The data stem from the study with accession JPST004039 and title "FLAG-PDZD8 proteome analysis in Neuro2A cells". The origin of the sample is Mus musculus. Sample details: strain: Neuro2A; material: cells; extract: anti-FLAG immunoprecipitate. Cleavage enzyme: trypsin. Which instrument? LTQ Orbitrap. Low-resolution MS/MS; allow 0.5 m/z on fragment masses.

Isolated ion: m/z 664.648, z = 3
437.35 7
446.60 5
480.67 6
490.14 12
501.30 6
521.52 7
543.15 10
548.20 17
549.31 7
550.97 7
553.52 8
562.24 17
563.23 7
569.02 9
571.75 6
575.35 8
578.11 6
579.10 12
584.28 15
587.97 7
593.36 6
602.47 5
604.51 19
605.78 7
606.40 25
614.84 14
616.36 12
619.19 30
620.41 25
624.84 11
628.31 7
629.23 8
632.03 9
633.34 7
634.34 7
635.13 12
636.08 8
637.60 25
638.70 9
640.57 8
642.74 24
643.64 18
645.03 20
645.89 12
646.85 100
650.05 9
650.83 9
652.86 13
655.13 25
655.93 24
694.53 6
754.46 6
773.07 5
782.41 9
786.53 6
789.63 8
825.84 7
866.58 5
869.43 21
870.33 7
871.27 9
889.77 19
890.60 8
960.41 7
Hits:
* TIKSPC(pam)DSGYSYETIEK (0.55)
Measured neutral mass: 1990.922 Da
Peak identities:
437.35 7 unassigned
446.60 5 unassigned
480.67 6 b9++
490.14 12 y4
501.30 6 unassigned
521.52 7 unassigned
543.15 10 unassigned
548.20 17 unassigned
549.31 7 unassigned
550.97 7 unassigned
553.52 8 unassigned
562.24 17 b10++
563.23 7 unassigned
569.02 9 unassigned
571.75 6 unassigned
575.35 8 unassigned
578.11 6 unassigned
579.10 12 unassigned
584.28 15 unassigned
587.97 7 unassigned
593.36 6 unassigned
602.47 5 unassigned
604.51 19 unassigned
605.78 7 b11++
606.40 25 unassigned
614.84 14 unassigned
616.36 12 unassigned
619.19 30 y5
620.41 25 unassigned
624.84 11 unassigned
628.31 7 unassigned
629.23 8 unassigned
632.03 9 unassigned
633.34 7 unassigned
634.34 7 unassigned
635.13 12 unassigned
636.08 8 unassigned
637.60 25 unassigned
638.70 9 unassigned
640.57 8 unassigned
642.74 24 unassigned
643.64 18 unassigned
645.03 20 unassigned
645.89 12 unassigned
646.85 100 unassigned
650.05 9 unassigned
650.83 9 unassigned
652.86 13 unassigned
655.13 25 unassigned
655.93 24 unassigned
694.53 6 unassigned
754.46 6 unassigned
773.07 5 unassigned
782.41 9 y6
786.53 6 unassigned
789.63 8 unassigned
825.84 7 unassigned
866.58 5 unassigned
869.43 21 y7
870.33 7 y7 iso1
871.27 9 unassigned
889.77 19 unassigned
890.60 8 unassigned
960.41 7 b9